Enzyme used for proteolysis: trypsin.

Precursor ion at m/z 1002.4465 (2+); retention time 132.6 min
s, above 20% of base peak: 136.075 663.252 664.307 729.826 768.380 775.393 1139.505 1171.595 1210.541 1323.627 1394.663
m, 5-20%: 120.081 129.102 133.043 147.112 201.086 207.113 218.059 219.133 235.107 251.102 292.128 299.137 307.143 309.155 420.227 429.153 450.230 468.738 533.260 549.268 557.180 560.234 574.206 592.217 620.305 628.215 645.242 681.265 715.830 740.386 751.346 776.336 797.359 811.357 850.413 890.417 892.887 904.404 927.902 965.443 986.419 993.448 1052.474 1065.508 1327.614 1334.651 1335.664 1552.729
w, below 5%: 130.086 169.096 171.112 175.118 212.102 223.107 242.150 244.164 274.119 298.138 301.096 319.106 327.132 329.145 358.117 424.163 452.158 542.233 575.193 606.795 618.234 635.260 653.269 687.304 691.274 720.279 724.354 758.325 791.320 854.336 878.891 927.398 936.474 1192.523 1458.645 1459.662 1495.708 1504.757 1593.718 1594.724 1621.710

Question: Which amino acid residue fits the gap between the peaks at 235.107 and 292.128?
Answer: Measured gap 57.021 versus residue mass 57.021: a match to glycine (G).

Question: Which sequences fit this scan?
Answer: SFGC(cam)GTAIASSDVMAELC(cam)K
Probability: 99%

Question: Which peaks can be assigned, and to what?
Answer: imm. F (120.081); y(1)-H2O (129.102); y(1)-NH3 (130.086); imm. C(cam) (133.043); y(1) (147.112); AE internal (201.086); a(2) (207.113); GC(cam) internal (218.059); b(2) (235.107); b(3)-H2O (274.119); b(3) (292.128); C(cam)GT-H2O internal (301.096); y(2) (307.143); C(cam)GT internal (319.106); y(3) (420.227); a(4) (424.163); b(4) (452.158); y(4) (549.268); b(6)-H2O (592.217); y(5) (620.305); a(7) (653.269); b(7)-H2O (663.252); b(7) (681.265); y(6) (751.346); b(8)-H2O (776.336); y(7) (850.413); y(8) (965.443); precursor-H2O(2+) (993.448); y(9) (1052.474); y(10) (1139.505); y(11)-H2O (1192.523); y(11) (1210.541); y(12) (1323.627); y(13) (1394.663); y(14) (1495.708); y(15) (1552.729)

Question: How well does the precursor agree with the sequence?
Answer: From the calculated m/z, 1002.4472, an error of -0.7 ppm follows.